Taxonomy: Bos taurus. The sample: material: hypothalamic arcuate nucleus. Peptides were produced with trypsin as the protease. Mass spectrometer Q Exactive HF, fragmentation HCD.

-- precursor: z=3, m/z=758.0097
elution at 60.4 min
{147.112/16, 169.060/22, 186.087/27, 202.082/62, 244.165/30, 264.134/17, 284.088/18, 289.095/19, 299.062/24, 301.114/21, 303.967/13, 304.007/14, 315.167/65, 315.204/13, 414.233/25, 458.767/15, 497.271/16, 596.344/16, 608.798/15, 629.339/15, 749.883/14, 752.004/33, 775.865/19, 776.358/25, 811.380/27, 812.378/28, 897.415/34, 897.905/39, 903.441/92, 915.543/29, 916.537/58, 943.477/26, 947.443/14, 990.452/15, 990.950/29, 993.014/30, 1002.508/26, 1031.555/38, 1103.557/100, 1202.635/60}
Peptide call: QYSVGDAPDYDRSQWLDEK (high, 90%)
Mods: none
Precursor mass error: -0.3 ppm
Explained intensity: 14%
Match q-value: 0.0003
Protein match: glutathione transferase (GSTM2, A5PKM0)
Residues: 43-61
Residues whose order the peaks leave open: Q1-Y2, G5-A7, P8-E18
Identified fragments:
y1: 147.112
a2: 264.134
precursor-H2O 3+: 752.004
y12 2+: 776.358
y15 2+: 897.905
y16 2+: 947.443
y17 2+: 990.950
Probable second peptide in the scan: SNIVTVGDVEEINK, 2+, precursor 758.90. Ions: b2 202.082, b3 315.167, b4 414.233, y8 903.441, y9 1002.508, y10 1103.557, y11 1202.635